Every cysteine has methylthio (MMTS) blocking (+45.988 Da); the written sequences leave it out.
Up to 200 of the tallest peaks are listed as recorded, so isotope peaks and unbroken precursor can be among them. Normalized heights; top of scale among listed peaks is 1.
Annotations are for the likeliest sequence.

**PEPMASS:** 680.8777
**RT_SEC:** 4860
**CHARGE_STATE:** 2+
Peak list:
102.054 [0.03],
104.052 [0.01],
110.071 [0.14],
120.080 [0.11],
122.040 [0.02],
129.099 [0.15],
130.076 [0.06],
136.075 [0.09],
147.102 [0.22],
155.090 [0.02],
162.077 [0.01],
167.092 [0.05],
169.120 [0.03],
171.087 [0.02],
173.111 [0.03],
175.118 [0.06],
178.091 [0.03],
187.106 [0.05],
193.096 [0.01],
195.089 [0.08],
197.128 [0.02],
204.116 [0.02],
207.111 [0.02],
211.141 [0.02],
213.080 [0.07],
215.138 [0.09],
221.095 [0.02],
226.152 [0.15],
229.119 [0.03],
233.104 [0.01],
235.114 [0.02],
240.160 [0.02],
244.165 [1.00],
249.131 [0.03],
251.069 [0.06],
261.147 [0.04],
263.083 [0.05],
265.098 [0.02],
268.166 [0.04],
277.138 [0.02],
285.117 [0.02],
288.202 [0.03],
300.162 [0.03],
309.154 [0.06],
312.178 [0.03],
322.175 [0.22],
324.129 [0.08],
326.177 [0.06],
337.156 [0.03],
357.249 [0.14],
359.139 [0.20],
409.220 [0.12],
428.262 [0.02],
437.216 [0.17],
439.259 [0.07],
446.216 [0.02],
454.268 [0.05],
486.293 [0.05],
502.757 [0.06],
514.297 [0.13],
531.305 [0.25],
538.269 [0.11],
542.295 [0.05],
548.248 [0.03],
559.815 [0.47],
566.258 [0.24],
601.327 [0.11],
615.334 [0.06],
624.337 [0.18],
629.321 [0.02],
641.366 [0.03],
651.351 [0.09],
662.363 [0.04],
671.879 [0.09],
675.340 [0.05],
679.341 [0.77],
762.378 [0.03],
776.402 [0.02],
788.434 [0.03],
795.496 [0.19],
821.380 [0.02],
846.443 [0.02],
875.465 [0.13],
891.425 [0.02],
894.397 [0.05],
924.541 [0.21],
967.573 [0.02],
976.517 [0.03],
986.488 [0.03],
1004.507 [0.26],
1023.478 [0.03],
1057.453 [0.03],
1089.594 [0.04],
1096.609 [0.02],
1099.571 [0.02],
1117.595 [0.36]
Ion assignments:
102.05 immonium E
110.07 immonium H
167.09 int GH-CO
195.09 int GH
197.13 int PV
215.14 a2
229.12 int VE
244.17 y2
324.13 int EGH
357.25 y3
409.22 a4
437.22 b4
439.26 int ELPV
486.29 y4
502.76 b9++
531.31 y9++
548.25 b5-H2O
559.82 y10++
566.26 b5
615.33 y11-H2O++
624.34 y11++
671.88 parent-H2O++
776.40 b7
795.50 y7
875.47 b8
924.54 y8
976.52 a9
986.49 b9-H2O
1004.51 b9
1089.59 a10
1099.57 b10-H2O
1117.60 b10
Rank 1: LEGHELPVELPK
Confidence: 99%
Formula: C62H101N15O19; Precursor mass error: +0.8 ppm; Explained intensity: 54%; Bonds covered: 9 of 11; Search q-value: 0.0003; Stretches of unproven order: L6-P7, P11-K12

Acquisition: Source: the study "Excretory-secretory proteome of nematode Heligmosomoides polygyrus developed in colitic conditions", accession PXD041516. The material is from Heligmosomoides polygyrus bakeri. Experimental condition: material: excretory-secretory products; time: L4 stage (6 days post infection). Digestion: trypsin. Mass spectrometer used: LTQ Orbitrap Elite.